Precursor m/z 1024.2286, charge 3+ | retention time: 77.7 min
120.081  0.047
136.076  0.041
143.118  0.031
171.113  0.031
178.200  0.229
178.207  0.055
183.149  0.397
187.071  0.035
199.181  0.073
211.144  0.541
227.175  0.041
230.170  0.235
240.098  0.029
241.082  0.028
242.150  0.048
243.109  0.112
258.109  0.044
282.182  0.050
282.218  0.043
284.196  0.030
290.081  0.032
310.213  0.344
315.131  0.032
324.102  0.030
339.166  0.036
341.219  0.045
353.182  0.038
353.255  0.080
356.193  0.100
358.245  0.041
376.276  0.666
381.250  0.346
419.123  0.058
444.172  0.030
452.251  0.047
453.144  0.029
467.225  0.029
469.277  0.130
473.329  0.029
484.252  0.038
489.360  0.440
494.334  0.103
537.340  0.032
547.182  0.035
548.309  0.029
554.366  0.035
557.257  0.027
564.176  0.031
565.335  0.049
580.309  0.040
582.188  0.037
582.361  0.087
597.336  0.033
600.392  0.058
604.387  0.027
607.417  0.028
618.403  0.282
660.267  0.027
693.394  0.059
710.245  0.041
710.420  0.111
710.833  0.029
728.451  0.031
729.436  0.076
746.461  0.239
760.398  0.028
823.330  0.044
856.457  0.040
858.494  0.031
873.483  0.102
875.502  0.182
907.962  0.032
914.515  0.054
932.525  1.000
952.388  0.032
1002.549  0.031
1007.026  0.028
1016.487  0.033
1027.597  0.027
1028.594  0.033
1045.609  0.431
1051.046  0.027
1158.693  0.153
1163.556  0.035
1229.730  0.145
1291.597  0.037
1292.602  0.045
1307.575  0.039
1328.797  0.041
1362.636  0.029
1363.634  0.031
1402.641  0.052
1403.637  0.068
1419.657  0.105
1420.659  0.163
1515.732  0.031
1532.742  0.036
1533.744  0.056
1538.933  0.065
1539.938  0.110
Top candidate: LLNQLQYC(+57.02)EEAGIPLVAIIGEQELK(+229.16) [secure, 99%]
Modifications: carbamidomethylation on C8 and a TMT 6/10/11-plex tag on K25; Mass error: +0.5 ppm; Matched intensity: 85%; Bonds covered: 20 of 24; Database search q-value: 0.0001; Protein: Histidine--tRNA ligase, cytoplasmic (Hars1, Q61035); Residues the ladder does not order: C8-E10, P14-L15
Peak annotations: y(6) (932.53), y(1) (376.28), IP internal (211.14), y(2) (489.36), y(7) (1045.61), IP-CO internal (183.15), GIPL internal (381.25), PLV internal (310.21), y(3) (618.40), y(4) (746.46), intact tag (230.17), y(5) (875.50), b(12) iso1 (1420.66), y(8) (1158.69), y(9) (1229.73), b(4) (469.28), NQ internal (243.11), b(6) (710.42), y(12) iso1 (1539.94), b(12) (1419.66), PLVAI internal (494.33), b(7) (873.48), LNQ internal (356.19), b(5) (582.36), y(4)-NH3 (729.44), a(2) (199.18), b(12)-NH3 iso1 (1403.64), y(12) (1538.93), b(6)-NH3 (693.39), C(+57.02)EE internal (419.12), y(3)-H2O (600.39), b(13) iso1 (1533.74), y(6)-H2O (914.52), b(12)-NH3 (1402.64), b(5)-NH3 (565.34), QL internal (242.15), b(4)-NH3 (452.25), b(3) (341.22), b(10) iso1 (1292.60), EQ internal (258.11), y(10) (1328.80), immonium Y (136.08), b(2) (227.18), b(7)-NH3 (856.46), NQLQ internal (484.25), b(10) (1291.60), YC(+57.02)EE internal (582.19), b(13) (1532.74), GE internal (187.07), a(5) (554.37), b(8)-NH3 (1016.49), y(7)-H2O iso1 (1028.59), C(+57.02)E internal (290.08), GEQ internal (315.13), GI-CO internal (143.12), GI internal (171.11), y(4)-H2O (728.45), b(11) iso1 (1363.63), LVA internal (284.20), GEQE internal (444.17), YC(+57.02) internal (324.10), b(11) (1362.64), YC(+57.02)E internal (453.14), EQ-H2O internal (240.10), PLVAII internal (607.42), y(7)-H2O (1027.60)

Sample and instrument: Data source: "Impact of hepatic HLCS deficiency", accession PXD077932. Sampled organism(s): Mus musculus. Protease: trypsin. Fragmentation was carried out by HCD, with Orbitrap Fusion Lumos as the instrument.